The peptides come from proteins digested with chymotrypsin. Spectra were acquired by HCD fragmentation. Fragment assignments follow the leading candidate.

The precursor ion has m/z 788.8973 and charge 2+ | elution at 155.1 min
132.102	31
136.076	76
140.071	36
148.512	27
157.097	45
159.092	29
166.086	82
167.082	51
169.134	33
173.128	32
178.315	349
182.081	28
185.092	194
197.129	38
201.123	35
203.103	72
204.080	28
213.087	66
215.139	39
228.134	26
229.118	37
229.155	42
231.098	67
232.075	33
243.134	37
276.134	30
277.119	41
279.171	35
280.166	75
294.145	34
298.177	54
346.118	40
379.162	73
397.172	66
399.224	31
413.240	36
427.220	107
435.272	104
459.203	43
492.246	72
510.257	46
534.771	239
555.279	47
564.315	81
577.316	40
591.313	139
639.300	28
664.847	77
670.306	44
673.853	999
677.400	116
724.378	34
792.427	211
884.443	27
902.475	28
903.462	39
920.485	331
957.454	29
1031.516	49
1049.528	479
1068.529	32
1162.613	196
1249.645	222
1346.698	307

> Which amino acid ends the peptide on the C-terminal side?
It is phenylalanine (F).

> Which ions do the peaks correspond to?
y1 +F: 166.09
y2 +L: 279.17
y3 +R: 435.27
y4 +E: 564.32
y5 +L: 677.40
y6 +D: 792.43
y7 +Q: 920.49
y8 +E: 1049.53
y9 +L: 1162.61
y10 +S: 1249.65
y11 +P: 1346.70
y11++: 673.85
y12++ +T: 724.38
b2 +ET: 231.10
y7-H2O: 902.48
y7-NH3: 903.46
y8-H2O: 1031.52
y11-H2O++: 664.85
b2-H2O: 213.09
b4-H2O: 397.17
b5-H2O: 510.26
b6-H2O: 639.30
a2: 203.10
int(PS-CO): 157.10
int(PS-H2O): 167.08
int(SL-CO): 173.13
int(PS): 185.09
int(SL): 201.12
int(LE-CO): 215.14
int(DL): 229.12
int(LE): 243.13
int(PSL-H2O): 280.17
int(PSL): 298.18
int(TPSL): 399.22
int(PSLE): 427.22
int(PSLEQ): 555.28
int(PSLEQD): 670.31

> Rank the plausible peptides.
ETPSLEQDLERLF 0.99

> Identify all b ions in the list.
b2.

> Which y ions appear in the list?
y1, y2, y3, y4, y5, y6, y7, y8, y9, y10, y11 and y12.